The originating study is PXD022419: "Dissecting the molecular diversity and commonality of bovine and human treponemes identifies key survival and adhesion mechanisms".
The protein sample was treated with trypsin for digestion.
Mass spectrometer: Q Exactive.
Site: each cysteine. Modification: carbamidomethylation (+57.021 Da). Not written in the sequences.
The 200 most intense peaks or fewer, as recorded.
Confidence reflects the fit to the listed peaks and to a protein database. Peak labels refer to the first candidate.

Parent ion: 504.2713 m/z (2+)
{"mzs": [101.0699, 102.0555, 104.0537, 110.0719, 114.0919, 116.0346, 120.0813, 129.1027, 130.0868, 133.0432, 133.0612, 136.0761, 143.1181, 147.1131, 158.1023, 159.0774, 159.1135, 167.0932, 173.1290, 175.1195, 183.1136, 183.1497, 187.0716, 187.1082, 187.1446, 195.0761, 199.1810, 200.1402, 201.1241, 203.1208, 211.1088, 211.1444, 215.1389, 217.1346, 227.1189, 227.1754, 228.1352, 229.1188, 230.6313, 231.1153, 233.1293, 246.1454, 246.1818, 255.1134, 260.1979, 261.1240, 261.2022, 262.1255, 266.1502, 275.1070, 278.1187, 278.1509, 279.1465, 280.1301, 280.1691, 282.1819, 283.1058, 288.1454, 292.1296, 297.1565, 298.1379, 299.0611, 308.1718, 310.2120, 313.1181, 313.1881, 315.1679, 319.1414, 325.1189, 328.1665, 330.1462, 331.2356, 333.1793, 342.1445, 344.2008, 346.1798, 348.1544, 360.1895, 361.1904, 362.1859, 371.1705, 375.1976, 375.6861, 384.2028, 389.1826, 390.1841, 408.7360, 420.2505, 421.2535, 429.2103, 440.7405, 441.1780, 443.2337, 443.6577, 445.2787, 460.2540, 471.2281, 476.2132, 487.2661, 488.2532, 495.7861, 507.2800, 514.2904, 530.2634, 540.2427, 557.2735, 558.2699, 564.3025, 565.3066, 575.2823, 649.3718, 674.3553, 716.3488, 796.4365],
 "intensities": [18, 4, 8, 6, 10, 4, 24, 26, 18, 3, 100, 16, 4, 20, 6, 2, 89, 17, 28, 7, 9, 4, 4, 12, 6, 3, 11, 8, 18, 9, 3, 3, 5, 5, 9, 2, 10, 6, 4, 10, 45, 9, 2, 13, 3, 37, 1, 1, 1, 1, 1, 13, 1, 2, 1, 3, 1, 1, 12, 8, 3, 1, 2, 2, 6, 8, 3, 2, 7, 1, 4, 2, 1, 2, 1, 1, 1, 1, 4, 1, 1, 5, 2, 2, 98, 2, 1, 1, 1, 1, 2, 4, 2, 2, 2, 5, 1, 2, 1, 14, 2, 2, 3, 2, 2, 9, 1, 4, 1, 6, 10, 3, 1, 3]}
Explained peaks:
y1 +K 147.1131
y2 +L 260.1979
y3 +A 331.2356
y4 +N 445.2787
y6 +GF 649.3718
y7 +F 796.4365
y1-H2O 129.1027
y1-NH3 130.0868
b2-NH3 195.0761
b3-NH3 342.1445
imm. F 120.0813
y2 isotope 261.2022
Candidates:
* NPFGFNALK (prob. 90%)
Elemental formula: C48H70N12O12 | Precursor error: +4.4 ppm | Share of listed intensity explained: 12% | Cleavages seen: 6 of 8 | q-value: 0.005